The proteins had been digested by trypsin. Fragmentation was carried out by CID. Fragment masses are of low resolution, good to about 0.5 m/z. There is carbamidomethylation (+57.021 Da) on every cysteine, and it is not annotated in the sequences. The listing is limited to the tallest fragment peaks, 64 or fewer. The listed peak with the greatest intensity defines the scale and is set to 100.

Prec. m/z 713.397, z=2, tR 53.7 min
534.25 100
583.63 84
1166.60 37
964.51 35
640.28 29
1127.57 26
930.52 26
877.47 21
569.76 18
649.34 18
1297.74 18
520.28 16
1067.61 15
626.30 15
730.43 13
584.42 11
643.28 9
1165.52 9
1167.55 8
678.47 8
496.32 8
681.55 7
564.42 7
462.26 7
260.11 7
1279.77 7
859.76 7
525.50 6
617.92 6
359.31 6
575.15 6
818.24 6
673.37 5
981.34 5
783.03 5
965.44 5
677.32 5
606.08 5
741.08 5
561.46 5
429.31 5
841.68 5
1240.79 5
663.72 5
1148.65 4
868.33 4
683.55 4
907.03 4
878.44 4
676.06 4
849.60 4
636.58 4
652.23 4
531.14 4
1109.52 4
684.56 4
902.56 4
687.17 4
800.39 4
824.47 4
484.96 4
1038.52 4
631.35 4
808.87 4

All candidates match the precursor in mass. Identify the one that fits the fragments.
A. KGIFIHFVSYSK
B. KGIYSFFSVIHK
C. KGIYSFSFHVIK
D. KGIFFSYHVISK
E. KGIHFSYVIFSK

KGIYSFSFHVIK, choice C.

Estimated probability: 99%
Ion assignments: 260.11 (y2), 359.31 (y3), 462.26 (b4), 496.32 (y4), 534.25 (b9(2+)), 564.42 (y9(2+)), 583.63 (b10(2+)), 626.30 (y5-17), 640.28 (b11(2+) or y11-18(2+)), 643.28 (y5), 649.34 (y11(2+)), 678.47 (b6-18), 730.43 (y6), 877.47 (y7), 878.44 (y7 M+1), 930.52 (b8), 964.51 (y8), 965.44 (y8 M+1), 1067.61 (b9), 1109.52 (y9-18), 1127.57 (y9), 1148.65 (b10-18), 1166.60 (b10), 1167.55 (b10 M+1), 1240.79 (y10), 1297.74 (y11)